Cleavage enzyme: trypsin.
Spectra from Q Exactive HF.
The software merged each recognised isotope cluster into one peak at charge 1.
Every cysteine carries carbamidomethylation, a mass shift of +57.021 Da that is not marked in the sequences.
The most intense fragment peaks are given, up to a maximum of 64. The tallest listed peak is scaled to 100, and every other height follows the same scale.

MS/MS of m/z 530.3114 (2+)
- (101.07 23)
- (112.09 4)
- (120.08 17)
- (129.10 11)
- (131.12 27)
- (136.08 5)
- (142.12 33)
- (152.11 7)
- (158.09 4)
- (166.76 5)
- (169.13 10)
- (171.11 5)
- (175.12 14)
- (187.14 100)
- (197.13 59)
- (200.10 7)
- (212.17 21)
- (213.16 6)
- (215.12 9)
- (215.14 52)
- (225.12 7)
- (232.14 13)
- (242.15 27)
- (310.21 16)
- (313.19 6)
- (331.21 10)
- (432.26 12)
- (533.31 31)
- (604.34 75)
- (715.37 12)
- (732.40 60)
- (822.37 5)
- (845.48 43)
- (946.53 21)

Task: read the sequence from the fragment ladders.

The precursor is at m/z 530.3114, its charge is 2+, and its neutral mass is 1058.608 Da.

From a start of water plus a proton (19.018), the y ions read from the C-terminal end:
y1 175.12: +156.10 = R
y2 232.14: +57.02 = G
y3 331.21: +99.07 = V
y4 432.26: +101.05 = T
y5 533.31: +101.05 = T
y6 604.34: +71.03 = A
y7 732.40: +128.06 = Q
y8 845.48: +113.08 = L/I
y9 946.53: +101.05 = T
End of the y ladder to MH+: 113.09 = L/I

It matches ITLQATTVGR, which is 1058.608 Da by calculation. Caveat: nothing in these steps tells L from I.

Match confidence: 99%
Annotation: 101.07: imm. Q, 112.09: imm. R-NH3, 158.09: y1-NH3, 175.12: y1, 187.14: a2, 197.13: b2-H2O, 200.10: QA internal, 215.12: y2-NH3, 215.14: b2, 232.14: y2, 242.15: LQ internal, 310.21: b3-H2O, 313.19: LQA internal, 331.21: y3, 432.26: y4, 533.31: y5, 604.34: y6, 715.37: y7-NH3, 732.40: y7, 845.48: y8, 946.53: y9